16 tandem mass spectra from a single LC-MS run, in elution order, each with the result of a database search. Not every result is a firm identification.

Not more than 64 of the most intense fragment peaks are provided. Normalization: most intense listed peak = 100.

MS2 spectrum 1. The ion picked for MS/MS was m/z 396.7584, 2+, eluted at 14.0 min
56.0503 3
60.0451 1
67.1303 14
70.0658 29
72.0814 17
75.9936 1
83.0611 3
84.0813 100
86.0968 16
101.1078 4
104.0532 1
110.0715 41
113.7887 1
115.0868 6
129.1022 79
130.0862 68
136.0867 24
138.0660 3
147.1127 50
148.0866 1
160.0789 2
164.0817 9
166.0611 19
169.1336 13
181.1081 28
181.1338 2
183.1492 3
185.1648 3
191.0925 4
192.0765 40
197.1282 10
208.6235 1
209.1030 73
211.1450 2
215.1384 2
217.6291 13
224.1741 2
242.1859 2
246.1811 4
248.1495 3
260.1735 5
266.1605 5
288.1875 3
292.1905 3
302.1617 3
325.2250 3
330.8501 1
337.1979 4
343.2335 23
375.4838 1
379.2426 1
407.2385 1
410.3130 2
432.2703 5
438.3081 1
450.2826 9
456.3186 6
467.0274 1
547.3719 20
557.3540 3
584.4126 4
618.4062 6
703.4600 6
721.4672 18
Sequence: KHPLAVK
Estimated probability: 75%
Peak labels: 84.0813: K-NH3 immonium; 129.1022: y_1-H2O; 130.0862: y_1-NH3; 147.1127: y_1; 110.0715: H immonium; 70.0658: P immonium; 72.0814: V immonium; 86.0968: L/I immonium; 266.1605: b_2; 246.1811: y_2; 101.1078: a_1; 248.1495: b_2-H2O

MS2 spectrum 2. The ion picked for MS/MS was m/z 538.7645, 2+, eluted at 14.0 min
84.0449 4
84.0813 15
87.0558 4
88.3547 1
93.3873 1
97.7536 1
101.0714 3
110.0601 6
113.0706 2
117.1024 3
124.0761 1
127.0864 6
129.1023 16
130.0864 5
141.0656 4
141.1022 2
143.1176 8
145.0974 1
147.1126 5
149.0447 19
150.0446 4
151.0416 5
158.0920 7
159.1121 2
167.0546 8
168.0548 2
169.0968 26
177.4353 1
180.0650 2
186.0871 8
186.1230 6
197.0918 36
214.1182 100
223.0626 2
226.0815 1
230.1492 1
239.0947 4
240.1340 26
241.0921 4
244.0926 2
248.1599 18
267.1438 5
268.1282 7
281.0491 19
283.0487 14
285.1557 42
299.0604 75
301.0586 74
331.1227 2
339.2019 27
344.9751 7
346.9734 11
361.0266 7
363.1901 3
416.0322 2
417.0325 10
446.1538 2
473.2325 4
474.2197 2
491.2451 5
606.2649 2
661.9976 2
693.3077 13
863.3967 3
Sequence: VNAVSDQDTK
Estimated probability: 99%
Error: -0.1 ppm; Explained intensity: 42%; Backbone bonds with an ion: 8 of 9
Peak labels: 214.1182: b_2; 285.1557: b_3; 197.0918: b_2-NH3; 248.1599: y_2; 129.1023: y_1-H2O; 84.0813: K-NH3 immonium; 693.3077: y_6; 268.1282: b_3-NH3; 186.1230: a_2; 130.0864: y_1-NH3; 267.1438: b_3-H2O; 147.1126: y_1; 491.2451: y_4; 473.2325: y_4-H2O; 84.0449: Q-NH3 immonium; 87.0558: N immonium; 101.0714: Q immonium; 363.1901: y_3; 331.1227: SDQ internal; 474.2197: y_4-NH3; 446.1538: SDQD internal; 606.2649: y_5; 230.1492: y_2-H2O

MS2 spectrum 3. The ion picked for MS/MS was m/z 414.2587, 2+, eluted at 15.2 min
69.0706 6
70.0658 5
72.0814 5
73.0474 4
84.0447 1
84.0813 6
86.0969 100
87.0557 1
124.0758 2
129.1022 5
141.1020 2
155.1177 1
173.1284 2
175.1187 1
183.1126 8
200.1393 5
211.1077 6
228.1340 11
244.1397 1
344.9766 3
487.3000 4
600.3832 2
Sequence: INISRPK
Estimated probability: 90%
Error: +0.4 ppm; Explained intensity: 81%; Backbone bonds with an ion: 2 of 6
Peak labels: 86.0969: L/I immonium; 228.1340: b_2; 211.1077: b_2-NH3; 84.0813: K-NH3 immonium; 129.1022: y_1-H2O; 200.1393: a_2; 70.0658: P immonium; 487.3000: y_4; 600.3832: y_5; 87.0557: N immonium; 244.1397: SR internal

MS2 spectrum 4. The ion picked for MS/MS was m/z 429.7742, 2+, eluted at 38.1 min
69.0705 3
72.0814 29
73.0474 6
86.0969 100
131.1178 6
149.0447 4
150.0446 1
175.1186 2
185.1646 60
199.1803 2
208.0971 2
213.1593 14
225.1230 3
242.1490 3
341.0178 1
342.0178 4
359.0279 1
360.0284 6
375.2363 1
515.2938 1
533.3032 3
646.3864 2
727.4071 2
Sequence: VILGTSLR
Estimated probability: 98%
Error: +0.5 ppm; Explained intensity: 83%; Backbone bonds with an ion: 4 of 7
Peak labels: 86.0969: L/I immonium; 185.1646: a_2; 72.0814: V immonium; 213.1593: b_2; 533.3032: y_5; 175.1186: y_1; 646.3864: y_6; 375.2363: y_3; 515.2938: y_5-H2O

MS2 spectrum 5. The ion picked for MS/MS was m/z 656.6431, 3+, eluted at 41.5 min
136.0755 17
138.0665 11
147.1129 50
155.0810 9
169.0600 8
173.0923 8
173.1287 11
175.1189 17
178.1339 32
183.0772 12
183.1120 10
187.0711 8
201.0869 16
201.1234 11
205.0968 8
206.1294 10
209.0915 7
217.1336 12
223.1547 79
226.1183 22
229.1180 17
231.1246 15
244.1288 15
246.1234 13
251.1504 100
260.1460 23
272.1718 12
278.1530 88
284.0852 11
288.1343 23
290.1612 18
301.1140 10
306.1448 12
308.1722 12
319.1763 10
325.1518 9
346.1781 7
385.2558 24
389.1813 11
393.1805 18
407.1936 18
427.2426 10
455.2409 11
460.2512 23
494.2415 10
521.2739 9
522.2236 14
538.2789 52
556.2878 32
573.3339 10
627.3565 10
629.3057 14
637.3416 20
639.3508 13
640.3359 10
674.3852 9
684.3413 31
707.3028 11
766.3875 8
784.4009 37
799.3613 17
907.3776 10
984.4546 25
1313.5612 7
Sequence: HLGFTVEAEGQDYKDMK
Estimated probability: 99%
Error: -1.0 ppm; Explained intensity: 70%; Backbone bonds with an ion: 13 of 16
Peak labels: 251.1504: b_2; 278.1530: y_2; 223.1547: a_2; 538.2789: b_5-H2O; 147.1129: y_1; 784.4009: b_7; 556.2878: b_5; 684.3413: y_5; 984.4546: y_8; 288.1343: GFT-H2O internal; 637.3416: b_6-H2O; 393.1805: y_3; 290.1612: b_3-H2O; 407.1936: DYK internal; 799.3613: y_6; 136.0755: Y immonium; 229.1180: VE internal; 201.0869: EA internal; 244.1288: KD internal; 522.2236: DYKD internal; 308.1722: b_3; 183.0772: EA-H2O internal; 306.1448: GFT internal; 455.2409: b_4; 173.1287: TV-CO internal; 201.1234: TV internal; 319.1763: b_6-H2O 2+; 183.1120: TV-H2O internal; 427.2426: a_4; 301.1140: GQD internal; 521.2739: y_4; 766.3875: b_7-H2O; 187.0711: EG internal; 205.0968: GF internal; 169.0600: EG-H2O internal; 173.0923: EA-CO internal; 1313.5612: y_11

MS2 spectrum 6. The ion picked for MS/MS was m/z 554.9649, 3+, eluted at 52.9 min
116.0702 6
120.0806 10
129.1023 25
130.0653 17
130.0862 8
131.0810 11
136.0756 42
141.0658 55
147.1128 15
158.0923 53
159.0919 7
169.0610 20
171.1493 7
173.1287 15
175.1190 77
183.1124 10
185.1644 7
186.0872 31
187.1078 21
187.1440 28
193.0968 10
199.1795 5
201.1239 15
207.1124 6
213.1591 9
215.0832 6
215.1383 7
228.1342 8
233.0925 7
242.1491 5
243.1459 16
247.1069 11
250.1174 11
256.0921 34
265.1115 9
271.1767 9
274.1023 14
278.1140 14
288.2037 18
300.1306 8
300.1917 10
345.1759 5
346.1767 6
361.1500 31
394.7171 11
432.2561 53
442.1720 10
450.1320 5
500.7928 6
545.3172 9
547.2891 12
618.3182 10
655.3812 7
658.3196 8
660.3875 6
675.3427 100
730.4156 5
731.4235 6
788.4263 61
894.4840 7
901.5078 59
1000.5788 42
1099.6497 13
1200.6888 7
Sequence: NANYTVVLLGADKER
Estimated probability: 99%
Error: -0.5 ppm; Explained intensity: 60%; Backbone bonds with an ion: 12 of 14
Peak labels: 675.3427: y_6; 175.1190: y_1; 788.4263: y_7; 901.5078: y_8; 158.0923: a_2; 432.2561: y_3; 1000.5788: y_9; 136.0756: Y immonium; 186.0872: b_2; 169.0610: b_2-NH3; 173.1287: TV-CO internal; 201.1239: TV internal; 278.1140: NY internal; 1099.6497: y_10; 547.2891: y_4; 250.1174: NY-CO internal; 394.7171: y_7 2+; 300.1917: TVV internal; 618.3182: y_5; 183.1124: TV-H2O internal; 213.1591: VL internal; 658.3196: y_6-NH3; 300.1306: b_3; 185.1644: VL-CO internal; 1200.6888: y_11; 500.7928: y_9 2+; 242.1491: LGA internal

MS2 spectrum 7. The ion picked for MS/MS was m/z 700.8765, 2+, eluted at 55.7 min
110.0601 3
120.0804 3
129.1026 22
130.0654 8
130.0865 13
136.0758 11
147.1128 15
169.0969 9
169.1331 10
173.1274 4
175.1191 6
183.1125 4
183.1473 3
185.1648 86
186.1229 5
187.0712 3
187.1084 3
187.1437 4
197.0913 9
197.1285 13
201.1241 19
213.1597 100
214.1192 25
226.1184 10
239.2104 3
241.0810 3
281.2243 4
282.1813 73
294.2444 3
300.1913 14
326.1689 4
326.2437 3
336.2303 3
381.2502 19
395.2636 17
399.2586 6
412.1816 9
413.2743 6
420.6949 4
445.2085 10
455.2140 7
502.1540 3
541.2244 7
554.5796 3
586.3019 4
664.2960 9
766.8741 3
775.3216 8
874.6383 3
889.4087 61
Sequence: IVISVPQGEEMAK
Estimated probability: 99%
Error: +0.2 ppm; Explained intensity: 77%; Backbone bonds with an ion: 6 of 12
Peak labels: 213.1597: b_2; 185.1648: a_2; 282.1813: VIS-H2O internal; 889.4087: y_8; 129.1026: y_1-H2O; 201.1241: y_2-NH3; 395.2636: b_4-H2O; 147.1128: y_1; 300.1913: VIS internal; 130.0865: y_1-NH3; 197.1285: VP internal; 169.1331: VP-CO internal; 226.1184: PQ internal; 445.2085: y_8 2+; 412.1816: PQGE internal; 664.2960: y_6; 169.0969: SV-H2O internal; 775.3216: y_7-NH3; 541.2244: PQGEE internal; 399.2586: VISV internal; 413.2743: b_4; 187.0712: GE internal; 326.2437: b_3; 187.1084: SV internal

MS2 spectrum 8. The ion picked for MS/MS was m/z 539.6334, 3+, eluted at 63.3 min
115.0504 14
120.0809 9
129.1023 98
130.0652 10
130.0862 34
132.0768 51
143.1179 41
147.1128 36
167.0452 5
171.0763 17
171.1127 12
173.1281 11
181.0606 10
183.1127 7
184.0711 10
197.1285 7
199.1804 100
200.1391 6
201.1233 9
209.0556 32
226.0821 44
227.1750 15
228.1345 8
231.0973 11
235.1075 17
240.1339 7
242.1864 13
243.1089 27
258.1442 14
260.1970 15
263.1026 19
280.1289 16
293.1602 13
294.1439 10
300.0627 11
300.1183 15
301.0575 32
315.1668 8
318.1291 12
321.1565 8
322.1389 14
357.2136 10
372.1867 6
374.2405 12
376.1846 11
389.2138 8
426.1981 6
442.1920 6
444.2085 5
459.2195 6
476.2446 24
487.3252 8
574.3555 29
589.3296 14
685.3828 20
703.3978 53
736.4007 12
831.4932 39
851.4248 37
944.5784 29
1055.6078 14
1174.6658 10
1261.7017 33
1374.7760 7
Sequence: NQLSTELKESLNLK
Estimated probability: 99%
Error: +0.2 ppm; Explained intensity: 46%; Backbone bonds with an ion: 11 of 13
Peak labels: 129.1023: y_1-H2O; 703.3978: y_6; 226.0821: b_2-NH3; 831.4932: y_7; 147.1128: y_1; 130.0862: y_1-NH3; 1261.7017: y_11; 944.5784: y_8; 574.3555: y_5; 243.1089: b_2; 685.3828: y_6-H2O; 300.1183: STE-H2O internal; 260.1970: y_2; 1055.6078: y_9-H2O; 242.1864: y_2-H2O; 318.1291: STE internal; 374.2405: y_3; 357.2136: y_3-NH3; 1174.6658: y_10; 315.1668: SLN internal; 487.3252: y_4; 1374.7760: y_12; 426.1981: b_4-NH3; 444.2085: ESLN internal
Likely also present: LIDFLSNQK, 2+, precursor 539.30. Ions: 227.1750: b_2; 389.2138: y_3; 476.2446: y_4; 589.3296: y_5; 736.4007: y_6; 851.4248: y_7

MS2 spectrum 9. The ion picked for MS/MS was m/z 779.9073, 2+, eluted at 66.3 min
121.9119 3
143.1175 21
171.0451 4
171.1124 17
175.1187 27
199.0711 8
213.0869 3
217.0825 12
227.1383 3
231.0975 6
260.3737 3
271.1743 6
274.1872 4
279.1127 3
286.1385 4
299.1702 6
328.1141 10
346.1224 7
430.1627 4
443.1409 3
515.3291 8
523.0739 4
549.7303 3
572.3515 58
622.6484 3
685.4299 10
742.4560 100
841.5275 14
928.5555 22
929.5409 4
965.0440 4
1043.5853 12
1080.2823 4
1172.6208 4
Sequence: GLDTEDSVGIGGAIVR
Estimated probability: 99%
Error: +0.1 ppm; Explained intensity: 87%; Backbone bonds with an ion: 12 of 15
Peak labels: 742.4560: y_8; 572.3515: y_6; 175.1187: y_1; 928.5555: y_10; 143.1175: a_2; 171.1124: b_2; 841.5275: y_9; 1043.5853: y_11; 217.0825: DT internal; 328.1141: DTE-H2O internal; 685.4299: y_7; 199.0711: DT-H2O internal; 515.3291: y_5; 346.1224: DTE internal; 299.1702: IGGA internal; 231.0975: TE internal; 286.1385: b_3; 1172.6208: y_12; 274.1872: y_2; 213.0869: TE-H2O internal

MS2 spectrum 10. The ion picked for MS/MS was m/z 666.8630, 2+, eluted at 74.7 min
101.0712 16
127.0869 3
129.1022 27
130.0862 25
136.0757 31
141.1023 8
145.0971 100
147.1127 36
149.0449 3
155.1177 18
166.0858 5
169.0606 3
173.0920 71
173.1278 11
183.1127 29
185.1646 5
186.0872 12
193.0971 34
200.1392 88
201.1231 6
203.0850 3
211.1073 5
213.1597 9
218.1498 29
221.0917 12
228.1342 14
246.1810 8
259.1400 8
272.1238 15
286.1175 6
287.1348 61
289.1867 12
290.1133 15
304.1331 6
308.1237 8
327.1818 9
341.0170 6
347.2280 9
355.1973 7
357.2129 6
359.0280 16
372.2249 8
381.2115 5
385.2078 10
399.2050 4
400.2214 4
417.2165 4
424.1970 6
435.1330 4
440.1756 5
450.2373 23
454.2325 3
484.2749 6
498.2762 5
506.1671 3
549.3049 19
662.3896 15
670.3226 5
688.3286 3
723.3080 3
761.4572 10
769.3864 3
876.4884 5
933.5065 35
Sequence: TANIGDVIVCTVK
Estimated probability: 99%
Error: -0.3 ppm; Explained intensity: 69%; Backbone bonds with an ion: 11 of 12
Peak labels: 145.0971: a_2; 200.1392: NI-CO internal; 173.0920: b_2; 287.1348: b_3; 147.1127: y_1; 933.5065: y_9; 183.1127: TV-H2O internal; 129.1022: y_1-H2O; 130.0862: y_1-NH3; 450.2373: y_4; 549.3049: y_5; 662.3896: y_6; 272.1238: GDV internal; 228.1342: NI internal; 186.0872: AN internal; 173.1278: TV-CO internal; 385.2078: IGDV internal; 761.4572: y_7; 213.1597: VI internal; 347.2280: y_3; 246.1810: y_2; 372.2249: y_7-H2O 2+; 259.1400: a_3; 201.1231: TV internal; 304.1331: VCT internal; 185.1646: VI-CO internal; 876.4884: y_8; 400.2214: b_4; 417.2165: IVCT internal; 203.0850: VC internal

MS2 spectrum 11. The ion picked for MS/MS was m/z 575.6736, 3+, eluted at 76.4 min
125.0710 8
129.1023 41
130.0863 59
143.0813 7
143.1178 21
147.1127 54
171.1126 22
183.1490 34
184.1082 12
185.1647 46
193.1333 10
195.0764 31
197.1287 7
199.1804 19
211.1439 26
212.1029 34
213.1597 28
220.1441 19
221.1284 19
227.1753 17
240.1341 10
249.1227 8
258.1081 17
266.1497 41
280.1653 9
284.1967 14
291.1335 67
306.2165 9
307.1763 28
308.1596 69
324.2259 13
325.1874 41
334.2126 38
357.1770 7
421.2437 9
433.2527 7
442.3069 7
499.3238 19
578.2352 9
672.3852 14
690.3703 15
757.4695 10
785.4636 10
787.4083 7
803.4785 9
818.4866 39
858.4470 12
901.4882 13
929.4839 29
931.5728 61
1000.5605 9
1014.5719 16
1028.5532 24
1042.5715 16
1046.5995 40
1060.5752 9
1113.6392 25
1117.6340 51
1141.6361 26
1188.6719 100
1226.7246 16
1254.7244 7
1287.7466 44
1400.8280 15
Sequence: NPLLVAADIYRPAAIK
Estimated probability: 99%
Error: +0.3 ppm; Explained intensity: 67%; Backbone bonds with an ion: 10 of 15
Peak labels: 1188.6719: y_11; 308.1596: b_3-NH3; 931.5728: y_8; 130.0863: y_1-NH3; 147.1127: y_1; 1117.6340: y_10; 185.1647: LV-CO internal; 1287.7466: y_12; 129.1023: y_1-H2O; 325.1874: b_3; 1046.5995: y_9; 818.4866: y_7; 183.1490: PL-CO internal; 212.1029: b_2; 195.0764: b_2-NH3; 307.1763: b_3-H2O; 213.1597: LV internal; 211.1439: PL internal; 171.1126: VA internal; 143.1178: VA-CO internal; 499.3238: y_5; 199.1804: LL-CO internal; 258.1081: AAD internal; 227.1753: LL internal; 1400.8280: y_13; 284.1967: LVA internal; 324.2259: PLL internal; 184.1082: a_2; 240.1341: PAA internal; 421.2437: b_4-NH3; 143.0813: AA internal; 357.1770: VAAD internal; 433.2527: IYR internal

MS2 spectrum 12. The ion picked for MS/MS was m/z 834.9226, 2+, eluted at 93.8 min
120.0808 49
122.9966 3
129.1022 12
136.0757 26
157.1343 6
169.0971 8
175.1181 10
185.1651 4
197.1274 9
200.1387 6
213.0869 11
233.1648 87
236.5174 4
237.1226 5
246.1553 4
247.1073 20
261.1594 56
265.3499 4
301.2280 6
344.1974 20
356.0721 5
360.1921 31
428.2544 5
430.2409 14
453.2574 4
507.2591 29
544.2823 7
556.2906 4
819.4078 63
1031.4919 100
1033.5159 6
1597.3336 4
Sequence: FIYTIPDFQNPTGR
Estimated probability: 90%
Error: -0.1 ppm; Explained intensity: 73%; Backbone bonds with an ion: 6 of 13
Peak labels: 1031.4919: y_9; 233.1648: a_2; 819.4078: y_7; 261.1594: b_2; 120.0808: F immonium; 507.2591: b_4-H2O; 136.0757: Y immonium; 430.2409: y_4; 213.0869: PD internal; 175.1181: y_1; 544.2823: y_5

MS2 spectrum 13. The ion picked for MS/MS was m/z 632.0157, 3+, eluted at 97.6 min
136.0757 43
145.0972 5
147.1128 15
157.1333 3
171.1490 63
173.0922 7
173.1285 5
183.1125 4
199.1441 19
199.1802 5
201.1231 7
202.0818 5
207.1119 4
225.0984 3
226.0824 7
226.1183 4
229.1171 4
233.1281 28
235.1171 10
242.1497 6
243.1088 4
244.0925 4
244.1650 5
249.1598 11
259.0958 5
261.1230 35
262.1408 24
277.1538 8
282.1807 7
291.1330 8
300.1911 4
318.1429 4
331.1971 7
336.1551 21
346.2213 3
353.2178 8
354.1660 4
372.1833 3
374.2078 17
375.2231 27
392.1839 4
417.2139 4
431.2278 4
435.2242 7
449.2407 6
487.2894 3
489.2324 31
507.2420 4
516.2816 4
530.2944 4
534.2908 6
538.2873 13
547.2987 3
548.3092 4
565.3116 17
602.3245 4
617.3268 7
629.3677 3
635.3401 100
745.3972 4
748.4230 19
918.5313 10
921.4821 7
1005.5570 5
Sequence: VVTAYLQNSGLLPYLDK
Estimated probability: 99%
Error: +0.3 ppm; Explained intensity: 82%; Backbone bonds with an ion: 11 of 16
Peak labels: 635.3401: y_5; 171.1490: a_2; 136.0757: Y immonium; 261.1230: PY internal; 489.2324: PYLD internal; 233.1281: PY-CO internal; 375.2231: y_3; 262.1408: y_2; 336.1551: TAY internal; 199.1441: b_2; 748.4230: y_6; 374.2078: LPY internal; 147.1128: y_1; 538.2873: y_4; 249.1598: YL-CO internal; 918.5313: y_8; 277.1538: YL internal; 353.2178: b_4-H2O; 173.0922: TA internal; 435.2242: VTAY internal; 282.1807: b_3-H2O; 201.1231: VT internal; 617.3268: y_5-H2O; 449.2407: TAYL internal; 534.2908: b_5; 242.1497: LQ internal; 173.1285: VT-CO internal; 1005.5570: y_9; 202.0818: NS internal; 145.0972: TA-CO internal; 183.1125: VT-H2O internal; 516.2816: b_5-H2O; 392.1839: YLD internal; 229.1171: LD internal; 243.1088: QN internal; 300.1911: b_3; 318.1429: TAY-H2O internal; 487.2894: LLPY internal; 629.3677: b_6-H2O

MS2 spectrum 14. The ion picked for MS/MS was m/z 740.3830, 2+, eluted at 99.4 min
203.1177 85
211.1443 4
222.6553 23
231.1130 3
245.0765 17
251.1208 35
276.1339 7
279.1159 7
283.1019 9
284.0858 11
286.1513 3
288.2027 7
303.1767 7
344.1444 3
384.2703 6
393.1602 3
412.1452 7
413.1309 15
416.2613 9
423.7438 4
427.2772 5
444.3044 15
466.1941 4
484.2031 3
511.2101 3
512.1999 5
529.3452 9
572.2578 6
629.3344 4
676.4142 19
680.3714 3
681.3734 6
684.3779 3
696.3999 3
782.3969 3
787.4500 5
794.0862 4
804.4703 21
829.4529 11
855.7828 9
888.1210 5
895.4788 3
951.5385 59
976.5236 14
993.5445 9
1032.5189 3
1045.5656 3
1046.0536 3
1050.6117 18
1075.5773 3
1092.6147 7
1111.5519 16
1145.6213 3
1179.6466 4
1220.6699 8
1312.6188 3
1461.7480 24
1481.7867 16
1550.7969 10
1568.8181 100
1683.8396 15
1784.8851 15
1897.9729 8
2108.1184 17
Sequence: QGDEVFQFLLQR
Estimated probability: 99%
Error: -0.2 ppm; Explained intensity: 27%; Backbone bonds with an ion: 8 of 11
Peak labels: 951.5385: y_7; 804.4703: y_6; 676.4142: y_5; 1050.6117: y_8; 413.1309: b_4-NH3; 284.0858: b_3-NH3; 283.1019: b_3-H2O; 416.2613: y_3; 529.3452: y_4; 412.1452: b_4-H2O; 303.1767: y_2; 787.4500: y_6-NH3; 512.1999: b_5-NH3; 1179.6466: y_9; 286.1513: y_2-NH3; 511.2101: b_5-H2O; 344.1444: DEV internal

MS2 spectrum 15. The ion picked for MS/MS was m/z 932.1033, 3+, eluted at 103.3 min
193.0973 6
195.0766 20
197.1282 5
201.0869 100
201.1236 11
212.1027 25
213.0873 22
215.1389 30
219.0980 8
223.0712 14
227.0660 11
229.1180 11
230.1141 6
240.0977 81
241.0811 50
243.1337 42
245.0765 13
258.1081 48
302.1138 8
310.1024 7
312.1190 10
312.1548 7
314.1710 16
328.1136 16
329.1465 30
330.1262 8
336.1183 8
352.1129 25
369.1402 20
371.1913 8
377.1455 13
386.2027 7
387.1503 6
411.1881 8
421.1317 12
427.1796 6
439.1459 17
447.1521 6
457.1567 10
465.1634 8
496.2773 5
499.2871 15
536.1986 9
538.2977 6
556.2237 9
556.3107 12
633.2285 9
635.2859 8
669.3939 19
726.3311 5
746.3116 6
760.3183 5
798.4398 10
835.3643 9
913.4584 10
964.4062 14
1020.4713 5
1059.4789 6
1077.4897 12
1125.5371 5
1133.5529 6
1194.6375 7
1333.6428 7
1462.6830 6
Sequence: LEAEGYDWIKQELGIEDETVEQEA
Estimated probability: 90%
Error: +0.4 ppm; Explained intensity: 50%; Backbone bonds with an ion: 7 of 23
Peak labels: 201.0869: y_2-H2O; 240.0977: AEG-H2O internal; 258.1081: AEG internal; 243.1337: b_2; 215.1389: a_2; 329.1465: y_3-H2O; 369.1402: EQE-H2O internal; 314.1710: b_3; 499.2871: IKQE internal; 964.4062: b_8; 1077.4897: b_9; 465.1634: EGYD internal; 330.1262: y_3-NH3; 219.0980: y_2; 371.1913: QEL internal; 336.1183: GYD internal; 1333.6428: b_11; 386.2027: KQE internal; 387.1503: EQE internal; 1462.6830: b_12; 1059.4789: b_9-H2O; 760.3183: b_7-H2O

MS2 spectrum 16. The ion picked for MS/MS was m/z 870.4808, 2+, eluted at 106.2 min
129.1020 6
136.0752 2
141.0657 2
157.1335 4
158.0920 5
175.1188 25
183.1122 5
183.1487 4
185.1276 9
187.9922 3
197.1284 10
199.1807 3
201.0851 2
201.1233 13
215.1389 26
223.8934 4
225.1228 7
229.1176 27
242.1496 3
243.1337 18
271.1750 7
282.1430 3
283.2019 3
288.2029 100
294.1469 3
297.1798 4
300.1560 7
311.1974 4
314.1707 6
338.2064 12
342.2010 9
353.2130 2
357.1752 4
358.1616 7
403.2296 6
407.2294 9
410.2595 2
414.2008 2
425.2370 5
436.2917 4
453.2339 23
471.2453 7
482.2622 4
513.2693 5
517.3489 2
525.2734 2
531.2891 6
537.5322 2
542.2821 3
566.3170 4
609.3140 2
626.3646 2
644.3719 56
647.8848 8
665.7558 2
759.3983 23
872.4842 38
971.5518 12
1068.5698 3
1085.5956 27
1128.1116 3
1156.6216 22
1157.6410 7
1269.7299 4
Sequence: ELLDLANVLDIQDLR
Estimated probability: 99%
Error: +0.3 ppm; Explained intensity: 79%; Backbone bonds with an ion: 12 of 14
Peak labels: 288.2029: y_2; 644.3719: y_5; 872.4842: y_7; 1085.5956: y_9; 229.1176: LD internal; 215.1389: a_2; 175.1188: y_1; 453.2339: b_4-H2O; 759.3983: y_6; 1156.6216: y_10; 243.1337: b_2; 201.1233: LD-CO internal; 338.2064: b_3-H2O; 971.5518: y_8; 342.2010: LLD internal; 185.1276: LA internal; 225.1228: b_2-H2O; 271.1750: y_2-NH3; 471.2453: b_4; 300.1560: DLA internal; 531.2891: y_4; 403.2296: y_3; 158.0920: y_1-NH3; 566.3170: b_5-H2O; 157.1335: LA-CO internal; 357.1752: DIQ internal; 242.1496: IQ internal; 1068.5698: y_9-NH3; 414.2008: DLAN internal; 626.3646: y_5-H2O

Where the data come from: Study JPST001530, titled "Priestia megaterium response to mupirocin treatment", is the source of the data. The material is from Priestia megaterium NBRC 15308 = ATCC 14581. Sample conditions: strain: NBRC 15308 (ATCC 14581). The protease here was trypsin. Spectrometer: Q Exactive.